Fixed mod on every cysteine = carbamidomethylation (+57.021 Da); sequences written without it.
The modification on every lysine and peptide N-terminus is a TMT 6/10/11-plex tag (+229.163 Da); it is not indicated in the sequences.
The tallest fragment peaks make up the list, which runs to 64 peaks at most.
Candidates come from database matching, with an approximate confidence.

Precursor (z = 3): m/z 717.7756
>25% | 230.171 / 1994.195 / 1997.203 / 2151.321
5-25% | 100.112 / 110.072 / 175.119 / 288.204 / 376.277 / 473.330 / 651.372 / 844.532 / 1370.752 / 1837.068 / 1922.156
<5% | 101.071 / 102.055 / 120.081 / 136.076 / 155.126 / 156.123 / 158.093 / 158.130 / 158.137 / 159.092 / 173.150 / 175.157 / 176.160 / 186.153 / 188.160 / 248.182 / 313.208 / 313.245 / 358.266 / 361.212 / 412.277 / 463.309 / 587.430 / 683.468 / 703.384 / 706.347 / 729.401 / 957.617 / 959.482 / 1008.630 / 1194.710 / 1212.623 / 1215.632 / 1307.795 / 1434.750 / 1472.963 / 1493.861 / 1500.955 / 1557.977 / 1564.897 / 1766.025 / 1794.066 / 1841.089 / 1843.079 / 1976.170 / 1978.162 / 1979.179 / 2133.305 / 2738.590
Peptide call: KAGEIWKGMSK
Chance of being right: 0.90
Alternative assignments: none
Mods: only the fixed ones
Molecular formula: C87[13C]16H171N19[15N]4O23S
Theoretical neutral mass: 2150.3057 Da
Mass error: -0.3 ppm
Explained intensity: 45%
Bond coverage: 9 of 10
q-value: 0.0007
Labelled peaks: 102.06 -> imm(E); 159.09 -> imm(W); 230.17 -> tag ion; 358.27 -> y1-18; 376.28 -> y1; 463.31 -> y2; 587.43 -> b1; 651.37 -> y4; 844.53 -> b4; 957.62 -> b5; 1008.63 -> y5; 1194.71 -> y6; 1307.80 -> y7; 1472.96 -> a7; 1493.86 -> y9; 1500.96 -> b7; 1557.98 -> b8; 1564.90 -> y10; 2151.32 -> precursor

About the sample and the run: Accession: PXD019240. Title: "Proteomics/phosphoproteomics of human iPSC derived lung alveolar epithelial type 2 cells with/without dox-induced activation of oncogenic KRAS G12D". Organism of origin: Homo sapiens. The sample: strain: iPSC line with NKX2-1 GFP and SFTPC tdTomato reporters; material: iPSC-derived alveolar epithelial type 2 cells; genotype: doxycycline-inducible KRAS G12D in AAVS1; extract: whole proteome; tmt mix: doxycycline vs vehicle. Protein cleavage by trypsin. The instrument used was Q Exactive HF-X. The peak lists were processed by MaxQuant, which moves fragments of known charge to their 1+ m/z.